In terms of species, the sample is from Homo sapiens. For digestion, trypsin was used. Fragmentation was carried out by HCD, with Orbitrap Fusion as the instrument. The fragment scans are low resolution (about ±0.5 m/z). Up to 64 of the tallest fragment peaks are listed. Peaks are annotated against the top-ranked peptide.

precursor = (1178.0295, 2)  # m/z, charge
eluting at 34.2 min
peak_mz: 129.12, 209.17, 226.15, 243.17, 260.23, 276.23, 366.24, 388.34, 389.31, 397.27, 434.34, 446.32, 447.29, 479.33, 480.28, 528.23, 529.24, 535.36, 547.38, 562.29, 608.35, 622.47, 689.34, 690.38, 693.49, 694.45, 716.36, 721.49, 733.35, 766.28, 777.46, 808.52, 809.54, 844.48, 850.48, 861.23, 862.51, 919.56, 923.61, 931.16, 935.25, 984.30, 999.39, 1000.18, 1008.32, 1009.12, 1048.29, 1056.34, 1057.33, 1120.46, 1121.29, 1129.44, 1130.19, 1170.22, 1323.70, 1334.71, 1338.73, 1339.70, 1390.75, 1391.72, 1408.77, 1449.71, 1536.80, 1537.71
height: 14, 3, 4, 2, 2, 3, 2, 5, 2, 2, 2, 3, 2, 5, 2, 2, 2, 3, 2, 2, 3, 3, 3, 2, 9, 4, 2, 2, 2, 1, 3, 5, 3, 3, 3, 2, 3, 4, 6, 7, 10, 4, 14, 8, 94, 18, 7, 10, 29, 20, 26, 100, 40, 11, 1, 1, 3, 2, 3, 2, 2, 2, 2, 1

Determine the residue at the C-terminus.
Lysine, written K.

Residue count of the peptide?
Peptide length = 21 residues.

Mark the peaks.
129.12 = y1-H2O | 226.15 = b2-NH3 | 243.17 = b2 | 260.23 = y2 | 388.34 = y3 | 389.31 = y3+i | 397.27 = b4 | 535.36 = y4 | 608.35 = b6 | 622.47 = y5 | 693.49 = y6 | 694.45 = y6+i | 721.49 = b7 | 808.52 = y7 | 809.54 = y7+i | 850.48 = b8 | 919.56 = b9-H3PO4 | 923.61 = y8 | 931.16 = y17-H3PO4(2+) | 935.25 = b18-H3PO4(2+) | 1008.32 = y18(2+) or y19-H3PO4(2+) | 1057.33 = y19(2+) | 1121.29 = y20(2+) | 1129.44 = precursor-H3PO4(2+) | 1334.71 = b13-H3PO4 | 1338.73 = y12 | 1339.70 = y12+i | 1449.71 = b14-H3PO4 | 1536.80 = y14-H3PO4 | 1537.71 = y14-H3PO4+i

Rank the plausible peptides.
1. NKPGPNIES[+79.9663]GNEDDDASFKIK, high, 98%

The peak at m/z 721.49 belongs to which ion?
The peak at m/z 721.49 comes from b7, that is, the first 7 residues (NKPGPNI), charge 1+.

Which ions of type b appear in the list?
b2, b4, b6, b7 and b8.

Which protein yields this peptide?
Eukaryotic translation initiation factor 5B (EIF5B, O60841), residues 206 to 226.

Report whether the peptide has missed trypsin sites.
The count is 1, after K19.